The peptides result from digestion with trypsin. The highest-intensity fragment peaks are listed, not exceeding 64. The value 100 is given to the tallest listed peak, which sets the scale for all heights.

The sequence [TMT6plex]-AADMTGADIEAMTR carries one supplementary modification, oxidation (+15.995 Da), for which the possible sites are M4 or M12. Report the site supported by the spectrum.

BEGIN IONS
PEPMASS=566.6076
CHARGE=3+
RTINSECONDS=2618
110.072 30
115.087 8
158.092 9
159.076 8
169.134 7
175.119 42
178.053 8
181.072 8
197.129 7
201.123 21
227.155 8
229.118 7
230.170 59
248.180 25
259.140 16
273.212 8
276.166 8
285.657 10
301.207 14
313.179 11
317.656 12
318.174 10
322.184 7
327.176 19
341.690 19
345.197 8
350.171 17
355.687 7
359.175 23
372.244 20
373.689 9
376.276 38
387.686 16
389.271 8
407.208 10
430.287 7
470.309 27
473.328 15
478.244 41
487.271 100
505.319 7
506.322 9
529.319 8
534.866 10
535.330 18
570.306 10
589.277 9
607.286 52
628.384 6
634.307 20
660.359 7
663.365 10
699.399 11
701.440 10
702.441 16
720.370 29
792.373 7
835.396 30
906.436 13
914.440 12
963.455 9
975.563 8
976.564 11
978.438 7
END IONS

What is seen for y4 at 478.244, y5 at 607.286 and y7 at 835.396 fits M4 and does not fit M12. The location is M4: [TMT6plex]-AADM[Oxidation]TGADIEAMTR.

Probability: 0.99
Assigned peaks: y1-17 = 158.092; int(TG) = 159.076; y1 = 175.119; int(DI-28) = 201.123; int(DI) = 229.118; tag ion = 230.170; y2-17 = 259.140; a1 = 273.212; y2 = 276.166; b1 = 301.207; b2 = 372.244; y3 = 407.208; y4 = 478.244; b3 = 487.271; b4-64 = 570.306; y5-18 = 589.277; y5 = 607.286; b4 = 634.307; y6 = 720.370; b6 = 792.373; y7 = 835.396; y8 = 906.436; b8-64 = 914.440; y9 = 963.455; b8 = 978.438